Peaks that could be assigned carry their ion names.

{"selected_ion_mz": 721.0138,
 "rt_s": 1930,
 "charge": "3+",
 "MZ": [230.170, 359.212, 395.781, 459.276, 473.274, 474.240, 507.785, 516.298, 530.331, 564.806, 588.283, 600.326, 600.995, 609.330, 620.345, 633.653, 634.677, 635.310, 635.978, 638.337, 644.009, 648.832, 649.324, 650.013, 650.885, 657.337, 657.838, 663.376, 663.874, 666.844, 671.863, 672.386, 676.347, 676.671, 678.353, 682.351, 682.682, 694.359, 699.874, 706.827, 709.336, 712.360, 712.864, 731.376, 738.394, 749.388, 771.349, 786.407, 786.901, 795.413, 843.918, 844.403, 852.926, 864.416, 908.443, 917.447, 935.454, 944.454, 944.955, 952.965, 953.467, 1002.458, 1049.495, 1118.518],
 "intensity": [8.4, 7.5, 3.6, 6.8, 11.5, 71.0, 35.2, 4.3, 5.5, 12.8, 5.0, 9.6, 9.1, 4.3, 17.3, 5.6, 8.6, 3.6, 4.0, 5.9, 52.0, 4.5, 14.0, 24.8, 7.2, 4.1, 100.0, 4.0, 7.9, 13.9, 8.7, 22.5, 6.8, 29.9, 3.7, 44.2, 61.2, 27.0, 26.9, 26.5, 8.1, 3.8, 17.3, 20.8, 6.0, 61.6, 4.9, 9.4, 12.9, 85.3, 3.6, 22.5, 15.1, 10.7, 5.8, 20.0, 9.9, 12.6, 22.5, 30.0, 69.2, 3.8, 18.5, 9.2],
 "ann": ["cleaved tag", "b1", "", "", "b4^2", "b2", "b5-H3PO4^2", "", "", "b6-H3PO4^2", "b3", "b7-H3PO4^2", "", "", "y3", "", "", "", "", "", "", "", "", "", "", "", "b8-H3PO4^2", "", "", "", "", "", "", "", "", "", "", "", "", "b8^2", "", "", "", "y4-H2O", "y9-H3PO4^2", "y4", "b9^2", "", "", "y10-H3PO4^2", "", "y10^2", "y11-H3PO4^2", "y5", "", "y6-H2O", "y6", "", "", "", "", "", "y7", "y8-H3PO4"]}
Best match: (tmt)-EDNK(tmt)S(ph)NADEK(tmt)ED
Chance of being right: 99%
Modifications: a TMT 6/10/11-plex tag on the N-terminus, a TMT 6/10/11-plex tag on K4, phosphorylation on S5 and a TMT 6/10/11-plex tag on K10 | Elemental formula: C77[13C]12H145N19[15N]3O37P | Calculated monoisotopic mass: 2160.0192 Da | Organism: Plasmodium falciparum | Observed mass: 2160.020 Da

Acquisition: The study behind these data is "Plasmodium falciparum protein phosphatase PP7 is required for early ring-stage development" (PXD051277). Taxon: Plasmodium falciparum 3D7. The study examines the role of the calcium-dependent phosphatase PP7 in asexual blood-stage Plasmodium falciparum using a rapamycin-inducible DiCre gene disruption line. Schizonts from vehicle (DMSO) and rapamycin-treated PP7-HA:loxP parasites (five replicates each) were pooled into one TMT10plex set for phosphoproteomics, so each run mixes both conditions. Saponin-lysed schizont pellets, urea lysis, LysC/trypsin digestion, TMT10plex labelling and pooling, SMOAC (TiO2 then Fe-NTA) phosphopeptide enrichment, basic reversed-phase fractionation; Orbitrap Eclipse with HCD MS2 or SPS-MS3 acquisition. Conditions of this sample: strain: 3D7 DiCre PP7-HA:loxP; material: schizonts (saponin-lysed parasite pellet); medium: RPMI 1640 with Albumax II in human erythrocytes; extract: SMOAC phosphopeptide enrichment, basic reversed-phase fractionation; tmt channels: vehicle (DMSO) vs rapamycin-induced PP7 disruption, 5 each; fraction: fraction 4. Proteins were digested with trypsin. The measurements used Orbitrap Eclipse as the mass spectrometer and CID for fragmentation.